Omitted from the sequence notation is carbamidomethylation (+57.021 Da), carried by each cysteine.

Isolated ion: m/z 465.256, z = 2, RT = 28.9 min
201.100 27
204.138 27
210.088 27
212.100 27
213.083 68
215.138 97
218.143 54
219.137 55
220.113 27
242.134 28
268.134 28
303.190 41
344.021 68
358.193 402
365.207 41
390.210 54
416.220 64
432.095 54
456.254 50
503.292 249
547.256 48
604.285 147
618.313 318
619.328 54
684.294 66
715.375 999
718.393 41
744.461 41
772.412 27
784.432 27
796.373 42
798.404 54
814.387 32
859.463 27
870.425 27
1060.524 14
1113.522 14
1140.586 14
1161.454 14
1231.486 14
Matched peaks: 390.210 (y3); 503.292 (y4); 618.313 (y5); 715.375 (y6); 358.193 (y6^2); 215.138 (b2); 798.404 (y7-H2O); 456.254 (precursor-H2O^2)
Candidates:
- LTPDLQSR (99%)
Intensity explained: 63%; Residues the ladder does not order: L1-T2, Q6-R8

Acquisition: The sample is from Oncorhynchus mykiss. The protease used was trypsin. Measurements were performed with TripleTOF 5600 as the instrument.